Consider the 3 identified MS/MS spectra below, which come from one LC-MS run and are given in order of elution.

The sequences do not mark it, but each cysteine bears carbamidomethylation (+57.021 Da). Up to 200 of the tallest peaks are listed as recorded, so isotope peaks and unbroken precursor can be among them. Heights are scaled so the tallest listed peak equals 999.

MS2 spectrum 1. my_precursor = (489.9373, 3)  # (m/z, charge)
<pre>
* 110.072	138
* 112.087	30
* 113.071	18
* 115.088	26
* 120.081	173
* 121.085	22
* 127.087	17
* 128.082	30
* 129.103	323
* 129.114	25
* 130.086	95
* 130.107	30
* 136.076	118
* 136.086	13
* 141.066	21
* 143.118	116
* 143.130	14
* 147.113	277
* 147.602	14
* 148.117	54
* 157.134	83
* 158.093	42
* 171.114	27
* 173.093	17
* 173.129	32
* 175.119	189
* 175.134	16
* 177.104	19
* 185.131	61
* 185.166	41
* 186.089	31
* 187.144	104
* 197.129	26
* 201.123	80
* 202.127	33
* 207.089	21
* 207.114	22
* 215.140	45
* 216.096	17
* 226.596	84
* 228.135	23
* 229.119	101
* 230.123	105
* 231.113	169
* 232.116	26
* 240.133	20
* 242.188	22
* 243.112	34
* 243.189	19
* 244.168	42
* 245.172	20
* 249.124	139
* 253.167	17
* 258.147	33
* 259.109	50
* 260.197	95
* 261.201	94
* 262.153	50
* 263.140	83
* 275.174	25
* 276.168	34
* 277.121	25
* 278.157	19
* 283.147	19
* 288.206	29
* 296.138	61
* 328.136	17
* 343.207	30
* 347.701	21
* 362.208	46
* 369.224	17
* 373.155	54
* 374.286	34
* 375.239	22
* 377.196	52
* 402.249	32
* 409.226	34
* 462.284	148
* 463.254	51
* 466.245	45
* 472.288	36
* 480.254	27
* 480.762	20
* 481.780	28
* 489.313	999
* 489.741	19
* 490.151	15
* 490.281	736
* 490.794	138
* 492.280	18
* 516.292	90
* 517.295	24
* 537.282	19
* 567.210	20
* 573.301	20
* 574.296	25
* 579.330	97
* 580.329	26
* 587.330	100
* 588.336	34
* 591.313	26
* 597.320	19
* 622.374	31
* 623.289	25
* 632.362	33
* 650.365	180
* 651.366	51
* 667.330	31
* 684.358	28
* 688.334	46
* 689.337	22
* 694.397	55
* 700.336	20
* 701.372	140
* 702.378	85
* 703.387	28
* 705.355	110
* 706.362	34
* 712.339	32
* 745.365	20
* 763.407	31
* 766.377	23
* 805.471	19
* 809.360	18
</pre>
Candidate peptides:
- ASHIGLAINQTSQK	99%
Modified residues: none | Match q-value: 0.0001
Ions assigned: 147.11 -> y1 +K, 275.17 -> y2 +Q, 362.21 -> y3 +S, 463.25 -> y4 +T, 591.31 -> y5 +Q, 705.36 -> y6 +N, 296.14 -> b3 +ASH, 409.23 -> b4 +I, 466.25 -> b5 +G, 579.33 -> b6 +L, 650.37 -> b7 +A, 597.32 -> b12^2, 129.10 -> y1-H2O, 130.09 -> y1-NH3, 258.15 -> y2-NH3, 173.09 -> y3-NH3^2, 573.30 -> y5-H2O, 574.30 -> y5-NH3, 688.33 -> y6-NH3, 141.07 -> b2-H2O, 632.36 -> b7-H2O, 622.37 -> a7, 110.07 -> imm(H), 130.11 -> y1-H2O M+1, 148.12 -> y1 M+1, 580.33 -> b6 M+1, 651.37 -> b7 M+1, 689.34 -> y6-NH3 M+1, 706.36 -> y6 M+1

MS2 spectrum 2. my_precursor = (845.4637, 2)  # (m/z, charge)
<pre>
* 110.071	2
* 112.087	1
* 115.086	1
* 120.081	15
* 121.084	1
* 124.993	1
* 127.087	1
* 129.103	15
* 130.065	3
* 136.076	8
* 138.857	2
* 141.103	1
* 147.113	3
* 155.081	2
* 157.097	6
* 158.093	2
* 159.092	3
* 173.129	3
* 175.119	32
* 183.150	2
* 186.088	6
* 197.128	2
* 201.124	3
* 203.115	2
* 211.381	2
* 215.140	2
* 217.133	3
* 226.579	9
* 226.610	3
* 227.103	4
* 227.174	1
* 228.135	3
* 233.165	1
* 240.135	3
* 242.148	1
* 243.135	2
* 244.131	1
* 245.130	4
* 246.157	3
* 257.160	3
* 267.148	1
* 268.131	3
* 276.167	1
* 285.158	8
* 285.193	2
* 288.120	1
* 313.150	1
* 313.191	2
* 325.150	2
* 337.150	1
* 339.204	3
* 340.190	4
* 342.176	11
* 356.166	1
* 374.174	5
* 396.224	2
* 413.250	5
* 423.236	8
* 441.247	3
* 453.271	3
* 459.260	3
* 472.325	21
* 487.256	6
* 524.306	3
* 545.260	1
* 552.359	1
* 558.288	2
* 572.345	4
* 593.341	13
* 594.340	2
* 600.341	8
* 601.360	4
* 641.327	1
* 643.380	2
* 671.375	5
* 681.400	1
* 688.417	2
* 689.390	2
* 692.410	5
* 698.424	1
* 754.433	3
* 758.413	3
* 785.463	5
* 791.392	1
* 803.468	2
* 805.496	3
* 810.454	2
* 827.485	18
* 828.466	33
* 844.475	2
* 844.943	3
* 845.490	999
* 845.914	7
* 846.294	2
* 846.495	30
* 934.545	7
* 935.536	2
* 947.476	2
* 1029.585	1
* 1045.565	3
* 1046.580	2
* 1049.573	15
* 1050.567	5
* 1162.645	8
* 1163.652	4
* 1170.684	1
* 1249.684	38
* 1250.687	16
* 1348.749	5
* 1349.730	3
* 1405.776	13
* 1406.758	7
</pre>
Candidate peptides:
- GVQGVSLDELVGIFTR	99%
Modified residues: none | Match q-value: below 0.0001 | Species: Arabidopsis thaliana
Ions assigned: 175.12 -> y1 +R, 276.17 -> y2 +T, 423.24 -> y3 +F, 593.34 -> y5 +GI, 692.41 -> y6 +V, 805.50 -> y7 +L, 934.55 -> y8 +E, 1049.57 -> y9 +D, 1162.65 -> y10 +L, 1249.68 -> y11 +S, 1348.75 -> y12 +V, 1405.78 -> y13 +G, 157.10 -> b2 +GV, 285.16 -> b3 +Q, 342.18 -> b4 +G, 441.25 -> b5 +V, 158.09 -> y1-NH3, 459.26 -> y8-NH3^2, 758.41 -> y14-H2O^2, 267.15 -> b3-H2O, 268.13 -> b3-NH3, 325.15 -> b4-NH3, 129.10 -> a2, 257.16 -> a3, 413.25 -> a5, 173.13 -> int. SL-CO, 186.09 -> int. QG, 201.12 -> int. SL, 215.14 -> int. EL-CO, 228.14 -> int. VQ, 243.14 -> int. EL, 244.13 -> int. GVS, 112.09 -> imm(R-NH3), 120.08 -> imm(F), 121.08 -> imm(F) M+1, 594.34 -> y5 M+1, 1050.57 -> y9 M+1, 1163.65 -> y10 M+1, 1250.69 -> y11 M+1

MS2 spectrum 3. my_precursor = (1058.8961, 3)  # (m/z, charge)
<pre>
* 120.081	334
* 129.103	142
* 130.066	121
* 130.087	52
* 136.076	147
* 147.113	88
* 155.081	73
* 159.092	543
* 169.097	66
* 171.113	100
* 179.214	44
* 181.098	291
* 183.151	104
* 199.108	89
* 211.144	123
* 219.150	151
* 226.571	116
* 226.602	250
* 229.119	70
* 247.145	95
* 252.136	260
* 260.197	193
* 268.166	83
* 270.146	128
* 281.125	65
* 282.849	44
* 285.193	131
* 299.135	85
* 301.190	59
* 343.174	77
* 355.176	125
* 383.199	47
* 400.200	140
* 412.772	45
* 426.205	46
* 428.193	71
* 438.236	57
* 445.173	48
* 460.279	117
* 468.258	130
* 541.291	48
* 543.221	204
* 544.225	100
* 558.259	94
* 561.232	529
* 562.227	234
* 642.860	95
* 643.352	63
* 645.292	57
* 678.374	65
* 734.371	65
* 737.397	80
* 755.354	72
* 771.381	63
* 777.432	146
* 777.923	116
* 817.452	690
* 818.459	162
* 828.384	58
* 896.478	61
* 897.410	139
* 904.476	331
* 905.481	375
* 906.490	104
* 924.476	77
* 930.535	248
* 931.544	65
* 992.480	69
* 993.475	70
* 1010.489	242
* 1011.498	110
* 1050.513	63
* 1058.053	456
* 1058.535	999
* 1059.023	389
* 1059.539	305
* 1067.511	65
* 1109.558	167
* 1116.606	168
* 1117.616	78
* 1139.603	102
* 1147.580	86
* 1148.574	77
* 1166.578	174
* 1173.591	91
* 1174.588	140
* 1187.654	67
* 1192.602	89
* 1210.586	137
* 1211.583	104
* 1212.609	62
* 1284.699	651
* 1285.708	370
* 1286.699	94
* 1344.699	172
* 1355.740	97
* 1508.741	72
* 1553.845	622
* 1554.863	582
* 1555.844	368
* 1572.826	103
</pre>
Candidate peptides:
- VFETGEYALVGWVGIPTAPAWLPTDMLIK	99%
Modified residues: none | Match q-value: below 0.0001
Ions assigned: 147.11 -> y1 +K, 260.20 -> y2 +I, 817.45 -> y7, 930.54 -> y8 +L, 1116.61 -> y9 +W, 1187.65 -> y10 +A, 1284.70 -> y11 +P, 642.86 -> y11^2, 1355.74 -> y12 +A, 678.37 -> y12^2, 1553.85 -> y14 +PT, 777.43 -> y14^2, 247.15 -> b2 +VF, 897.41 -> b8, 1010.49 -> b9 +L, 1109.56 -> b10 +V, 1166.58 -> b11 +G, 1508.74 -> b14 +WVG, 129.10 -> y1-H2O, 130.09 -> y1-NH3, 645.29 -> b6-H2O, 992.48 -> b9-H2O, 219.15 -> a2, 169.10 -> int. AP, 171.11 -> int. GI, 181.10 -> int. PT-H2O, 183.15 -> int. IP-CO, 199.11 -> int. PT, 211.14 -> int. IP, 252.14 -> int. PTA-H2O, 268.17 -> int. GIP, 270.15 -> int. PTA, 355.18 -> int. PAW, 400.20 -> int. GWVG, 438.24 -> int. PTAPA, 445.17 -> int. PTDM, 558.26 -> int. PTDML, 120.08 -> imm(F), 136.08 -> imm(Y), 159.09 -> imm(W), 818.46 -> y7 M+1, 931.54 -> y8 M+1, 993.48 -> b9-H2O M+1, 1011.50 -> b9 M+1, 1117.62 -> y9 M+1, 1285.71 -> y11 M+1

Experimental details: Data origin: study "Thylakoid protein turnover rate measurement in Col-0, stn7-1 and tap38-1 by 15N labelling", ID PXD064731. Source organism: Arabidopsis thaliana. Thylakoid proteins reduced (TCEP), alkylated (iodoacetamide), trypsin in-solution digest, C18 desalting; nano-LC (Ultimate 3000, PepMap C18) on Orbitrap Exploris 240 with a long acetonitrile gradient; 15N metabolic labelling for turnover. Sample details: strain: Col-0; genotype: wild type; treatment: 15N metabolic labelling. The proteins had been digested by trypsin. Instrument: Orbitrap Exploris 240 (fragmentation by HCD).